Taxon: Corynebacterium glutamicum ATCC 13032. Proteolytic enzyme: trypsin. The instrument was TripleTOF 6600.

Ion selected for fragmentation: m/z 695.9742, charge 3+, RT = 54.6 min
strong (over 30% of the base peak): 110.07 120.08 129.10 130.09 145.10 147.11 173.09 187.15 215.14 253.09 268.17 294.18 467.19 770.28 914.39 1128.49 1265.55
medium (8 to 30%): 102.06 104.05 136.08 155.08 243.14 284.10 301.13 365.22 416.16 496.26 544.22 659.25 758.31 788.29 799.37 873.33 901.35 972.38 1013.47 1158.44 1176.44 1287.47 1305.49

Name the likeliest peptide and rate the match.
ATLEDGAYHDVDSSEMAFK 99%

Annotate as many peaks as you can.
102.06 imm. E | 104.05 imm. M | 110.07 imm. H | 120.08 imm. F | 129.10 y1-H2O+ | 130.09 y1-NH3+ | 136.08 imm. Y | 145.10 a2+ | 147.11 y1+ | 155.08 b2-H2O+ | 173.09 b2+ | 187.15 internal TL-CO | 215.14 internal TL | 253.09 internal HD | 268.17 b3-H2O+ | 294.18 y2+ | 301.13 internal YH | 365.22 y3+ | 416.16 internal YHD | 467.19 internal HDVD | 496.26 y4+ | 799.37 y7+ | 914.39 y8+ | 1013.47 y9+ | 1128.49 y10+ | 1265.55 y11+

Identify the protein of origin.
Elongation factor G (fusA, Q8NT19), residues 574 to 592.

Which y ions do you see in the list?
y1, y2, y3, y4, y7, y8, y9, y10 and y11.

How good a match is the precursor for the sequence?
The error is +0.5 ppm relative to the theoretical m/z of 695.9738.

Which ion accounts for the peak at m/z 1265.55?
m/z 1265.55 is y11+: the last 11 residues (HDVDSSEMAFK), charge 1+.